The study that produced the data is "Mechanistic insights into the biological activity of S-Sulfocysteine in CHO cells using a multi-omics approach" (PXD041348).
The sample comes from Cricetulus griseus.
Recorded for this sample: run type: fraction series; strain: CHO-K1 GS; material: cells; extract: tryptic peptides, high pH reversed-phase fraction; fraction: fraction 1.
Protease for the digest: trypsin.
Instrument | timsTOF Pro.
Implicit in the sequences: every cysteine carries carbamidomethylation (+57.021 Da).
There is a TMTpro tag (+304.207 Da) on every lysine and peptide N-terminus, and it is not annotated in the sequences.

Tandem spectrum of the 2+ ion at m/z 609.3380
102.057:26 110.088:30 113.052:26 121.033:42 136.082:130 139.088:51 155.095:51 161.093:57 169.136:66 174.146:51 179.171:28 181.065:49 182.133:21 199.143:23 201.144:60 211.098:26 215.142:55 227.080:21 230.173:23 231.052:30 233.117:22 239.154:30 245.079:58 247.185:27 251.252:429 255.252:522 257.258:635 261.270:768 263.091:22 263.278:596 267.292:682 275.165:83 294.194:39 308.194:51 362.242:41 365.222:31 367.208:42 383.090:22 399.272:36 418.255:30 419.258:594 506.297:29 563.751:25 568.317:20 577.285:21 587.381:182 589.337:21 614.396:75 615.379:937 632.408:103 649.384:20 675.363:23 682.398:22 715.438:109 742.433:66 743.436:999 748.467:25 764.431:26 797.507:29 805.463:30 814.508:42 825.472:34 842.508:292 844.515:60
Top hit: GGPVQVLED [98%]
PTMs: only the fixed ones; Calculated mass: 1216.6624 Da; Share of listed intensity explained: 36%; Backbone bonds with an ion: 6 of 8; Termini: one end was not made by the enzyme
Peak annotations: 245.079 y2-H2O | 263.091 y2 | 362.242 b1 | 419.258 b2 | 587.381 a4 | 615.379 b4 | 743.436 b5 | 814.508 a6 | 825.472 b6-NH3 | 842.508 b6